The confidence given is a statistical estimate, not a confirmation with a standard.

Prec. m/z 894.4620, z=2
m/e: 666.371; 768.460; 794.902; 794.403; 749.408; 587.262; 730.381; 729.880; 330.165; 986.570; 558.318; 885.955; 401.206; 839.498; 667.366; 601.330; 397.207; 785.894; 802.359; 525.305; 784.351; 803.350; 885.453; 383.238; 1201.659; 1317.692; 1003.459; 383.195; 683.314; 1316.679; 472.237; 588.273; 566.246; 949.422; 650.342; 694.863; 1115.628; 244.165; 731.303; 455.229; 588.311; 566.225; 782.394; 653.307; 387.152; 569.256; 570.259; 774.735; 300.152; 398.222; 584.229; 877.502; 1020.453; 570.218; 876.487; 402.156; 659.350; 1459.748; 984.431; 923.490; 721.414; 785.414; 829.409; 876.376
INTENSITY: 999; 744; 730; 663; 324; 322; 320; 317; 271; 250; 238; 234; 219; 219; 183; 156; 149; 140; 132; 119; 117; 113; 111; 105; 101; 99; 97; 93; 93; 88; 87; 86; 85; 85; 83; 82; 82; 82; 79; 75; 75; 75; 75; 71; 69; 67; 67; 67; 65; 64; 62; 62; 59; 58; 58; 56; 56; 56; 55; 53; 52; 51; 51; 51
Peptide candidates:
1) TVEAADSQFAPLGEKPK (confidence 0.99)
Chemical formula: C79H126N20O27 | Error: -0.4 ppm | Share of listed intensity explained: 64% | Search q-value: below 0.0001 | Neutral mass: 1786.909 Da | Residues whose order the peaks leave open: T1-V2, S7-Q8, P11-L12, G13-K15, P16-K17
Peak assignments: y7 = 768.460, y15++ isotope = 794.902, y15++ = 794.403, b6 = 587.262, y14++ isotope = 730.381, y14++ = 729.880, b3 = 330.165, y9 = 986.570, y5 = 558.318, precursor-NH3++ = 885.955, b4 = 401.206, y8 = 839.498, y11++ = 601.330, internal-PLGE = 397.207, y15-NH3++ = 785.894, b8 = 802.359, internal-PLGEK = 525.305, b8-H2O = 784.351, precursor-H2O++ = 885.453, y11 = 1201.659, y12 isotope = 1317.692, b4-H2O = 383.195, y12 = 1316.679, b5 = 472.237, b9 = 949.422, y12-NH3++ = 650.342, y2 = 244.165, internal-EAAD = 387.152, b6-H2O = 569.256, internal-VEA = 300.152, b10 = 1020.453

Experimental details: The sample was prepared from Flavobacterium sp. F52. Sample details: strain: DSM2064 (UW101); material: whole cells; medium: minimal A medium with xyloglucan. Protease for the digest: trypsin. Spectra were acquired on Orbitrap Fusion.